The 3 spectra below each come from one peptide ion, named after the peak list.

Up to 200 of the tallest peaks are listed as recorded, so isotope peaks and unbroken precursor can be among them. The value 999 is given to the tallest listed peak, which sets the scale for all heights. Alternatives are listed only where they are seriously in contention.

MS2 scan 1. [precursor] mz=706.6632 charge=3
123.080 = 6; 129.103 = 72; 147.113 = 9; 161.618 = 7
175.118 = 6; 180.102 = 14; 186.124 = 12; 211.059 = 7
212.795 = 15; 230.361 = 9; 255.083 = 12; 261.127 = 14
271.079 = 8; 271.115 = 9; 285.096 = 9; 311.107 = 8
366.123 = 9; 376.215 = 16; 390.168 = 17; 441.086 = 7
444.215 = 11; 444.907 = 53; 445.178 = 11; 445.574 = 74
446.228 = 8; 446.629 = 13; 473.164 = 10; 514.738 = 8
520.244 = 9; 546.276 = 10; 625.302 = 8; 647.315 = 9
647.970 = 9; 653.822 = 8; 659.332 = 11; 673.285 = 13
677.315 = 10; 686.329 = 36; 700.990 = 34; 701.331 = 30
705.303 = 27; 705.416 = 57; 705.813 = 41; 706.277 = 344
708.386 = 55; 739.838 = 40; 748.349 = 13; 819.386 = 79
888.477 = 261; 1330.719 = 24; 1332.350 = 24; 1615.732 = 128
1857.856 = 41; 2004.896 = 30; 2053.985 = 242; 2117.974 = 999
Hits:
  LM[Oxidation]ELHGEGGSSGKAAGDETGAK (confidence 90%)
Precursor mass error: -0.8 ppm
Matched intensity: 51%
Matched peaks: {"129.10": "y1-H2O", "147.11": "y1", "180.10": "y4-NH3^2+", "261.13": "b2", "376.22": "y4", "390.17": "b3", "546.28": "y12^2+", "677.32": "y7", "700.99": "p-NH3^3+", "701.33": "p-NH3^3+ isotope", "739.84": "y17^2+", "748.35": "y8", "819.39": "y9", "1615.73": "y18", "1857.86": "y20", "2004.90": "y21", "2117.97": "p"}

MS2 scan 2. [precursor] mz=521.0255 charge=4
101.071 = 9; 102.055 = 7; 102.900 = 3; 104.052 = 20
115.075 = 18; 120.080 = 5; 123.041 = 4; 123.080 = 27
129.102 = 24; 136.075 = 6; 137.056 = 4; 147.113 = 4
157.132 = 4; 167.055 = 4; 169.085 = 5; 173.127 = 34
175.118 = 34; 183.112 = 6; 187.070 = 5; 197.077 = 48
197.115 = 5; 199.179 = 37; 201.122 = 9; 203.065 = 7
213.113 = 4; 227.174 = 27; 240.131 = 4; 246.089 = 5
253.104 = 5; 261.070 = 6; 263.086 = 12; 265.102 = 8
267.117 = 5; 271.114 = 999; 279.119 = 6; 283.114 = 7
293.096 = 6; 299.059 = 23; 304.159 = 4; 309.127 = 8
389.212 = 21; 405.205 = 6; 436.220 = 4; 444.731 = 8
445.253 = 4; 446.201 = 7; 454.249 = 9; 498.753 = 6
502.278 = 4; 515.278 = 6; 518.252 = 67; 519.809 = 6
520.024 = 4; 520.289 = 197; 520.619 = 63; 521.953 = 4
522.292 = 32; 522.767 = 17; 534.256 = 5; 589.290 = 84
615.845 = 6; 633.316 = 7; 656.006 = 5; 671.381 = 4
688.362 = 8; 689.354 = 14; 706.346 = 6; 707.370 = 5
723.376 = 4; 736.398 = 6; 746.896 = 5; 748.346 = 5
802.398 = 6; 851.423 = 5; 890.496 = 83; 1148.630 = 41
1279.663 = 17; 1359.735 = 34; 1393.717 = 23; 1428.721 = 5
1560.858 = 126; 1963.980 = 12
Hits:
  IIAAKDHASIQMNVAEVDR (confidence 90%)
Precursor mass error: -0.3 ppm
Matched intensity: 17%
Matched peaks: {"101.07": "immonium Q", "102.06": "immonium E", "104.05": "immonium M", "175.12": "y1", "199.18": "a2", "227.17": "b2", "389.21": "y3", "454.25": "b9^2+", "502.28": "b10-NH3^2+", "518.25": "y4", "589.29": "y5", "688.36": "y6", "746.90": "b14^2+", "802.40": "y7", "1148.63": "b11", "1279.66": "b12", "1393.72": "b13"}

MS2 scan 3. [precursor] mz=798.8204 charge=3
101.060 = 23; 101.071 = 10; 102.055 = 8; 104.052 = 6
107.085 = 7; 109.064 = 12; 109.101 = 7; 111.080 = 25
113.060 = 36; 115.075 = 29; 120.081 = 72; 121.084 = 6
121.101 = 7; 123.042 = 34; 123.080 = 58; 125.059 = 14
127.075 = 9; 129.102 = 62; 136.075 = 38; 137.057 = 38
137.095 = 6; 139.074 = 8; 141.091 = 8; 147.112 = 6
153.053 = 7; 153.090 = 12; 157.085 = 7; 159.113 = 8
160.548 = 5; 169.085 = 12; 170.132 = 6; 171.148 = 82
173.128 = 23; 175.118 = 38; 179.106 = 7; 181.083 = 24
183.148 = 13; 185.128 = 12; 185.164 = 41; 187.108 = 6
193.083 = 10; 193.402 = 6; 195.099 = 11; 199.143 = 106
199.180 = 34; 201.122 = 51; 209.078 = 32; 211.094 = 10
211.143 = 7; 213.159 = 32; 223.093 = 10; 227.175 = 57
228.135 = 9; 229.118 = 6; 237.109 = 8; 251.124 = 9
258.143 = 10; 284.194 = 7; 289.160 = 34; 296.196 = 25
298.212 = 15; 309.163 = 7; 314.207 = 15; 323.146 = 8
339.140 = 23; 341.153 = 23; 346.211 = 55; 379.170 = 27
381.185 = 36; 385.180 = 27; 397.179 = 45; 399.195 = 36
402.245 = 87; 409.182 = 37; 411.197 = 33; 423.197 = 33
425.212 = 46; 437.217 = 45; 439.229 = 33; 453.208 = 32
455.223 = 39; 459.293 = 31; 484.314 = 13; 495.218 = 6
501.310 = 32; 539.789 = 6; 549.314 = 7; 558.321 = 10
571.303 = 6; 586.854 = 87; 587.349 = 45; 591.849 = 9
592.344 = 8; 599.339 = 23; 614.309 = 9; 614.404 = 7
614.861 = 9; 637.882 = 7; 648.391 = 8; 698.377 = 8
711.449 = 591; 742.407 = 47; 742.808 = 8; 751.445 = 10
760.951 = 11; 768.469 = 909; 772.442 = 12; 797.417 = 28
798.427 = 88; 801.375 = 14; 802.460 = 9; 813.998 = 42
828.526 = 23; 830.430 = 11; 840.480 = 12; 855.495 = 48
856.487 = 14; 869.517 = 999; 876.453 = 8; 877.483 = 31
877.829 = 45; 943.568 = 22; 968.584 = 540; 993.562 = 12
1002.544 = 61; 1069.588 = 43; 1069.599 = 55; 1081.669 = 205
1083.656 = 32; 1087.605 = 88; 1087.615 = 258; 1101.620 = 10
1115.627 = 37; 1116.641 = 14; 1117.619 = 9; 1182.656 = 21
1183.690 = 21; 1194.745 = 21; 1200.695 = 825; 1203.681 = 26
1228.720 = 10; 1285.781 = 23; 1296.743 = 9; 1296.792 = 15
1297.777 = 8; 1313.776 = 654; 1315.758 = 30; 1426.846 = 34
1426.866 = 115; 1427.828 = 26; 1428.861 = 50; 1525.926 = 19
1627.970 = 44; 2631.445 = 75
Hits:
  VVFLKQLDSGLLLVTGPLVINR (confidence 99%)
Precursor mass error: -0.7 ppm
Matched intensity: 71%
Matched peaks: {"101.07": "immonium Q", "120.08": "immonium F", "121.08": "immonium F isotope", "171.15": "a2", "173.13": "internal VT-CO", "175.12": "y1", "183.15": "internal PL-CO", "185.16": "internal LV-CO", "199.14": "b2", "199.18": "internal LL-CO", "201.12": "internal VT", "211.14": "internal PL", "213.16": "internal LV", "227.18": "internal LL", "228.14": "internal IN", "229.12": "internal LD", "258.14": "internal SGL", "284.19": "internal GLL", "289.16": "y2", "296.20": "internal LVT-H2O", "314.21": "internal LVT", "346.21": "b3", "402.25": "y3", "459.29": "b4", "501.31": "y4", "591.85": "b11-H2O^2+", "648.39": "b12-H2O^2+", "711.45": "y6", "751.45": "y7-NH3", "768.47": "y7", "814.00": "b15^2+", "828.53": "b7", "869.52": "y8", "968.58": "y9", "1069.60": "b10-H2O", "1081.67": "y10", "1087.62": "b10", "1194.75": "y11", "1200.70": "b11", "1285.78": "a12", "1296.74": "b12-NH3", "1313.78": "b12", "1426.87": "b13", "1525.93": "b14"}

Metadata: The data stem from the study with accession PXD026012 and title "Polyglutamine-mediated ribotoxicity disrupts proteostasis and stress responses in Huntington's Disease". Species listed for the study: Homo sapiens and Mus musculus. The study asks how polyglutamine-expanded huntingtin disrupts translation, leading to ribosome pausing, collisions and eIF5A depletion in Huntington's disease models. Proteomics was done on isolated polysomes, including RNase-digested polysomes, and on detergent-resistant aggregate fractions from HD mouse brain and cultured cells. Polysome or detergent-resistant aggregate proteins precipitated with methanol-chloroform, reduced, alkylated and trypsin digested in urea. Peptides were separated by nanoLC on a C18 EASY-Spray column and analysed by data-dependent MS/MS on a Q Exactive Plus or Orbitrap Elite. Peptides were generated by digestion with trypsin. Fragment peaks have been charge-reduced to 1+ wherever their charge could be determined.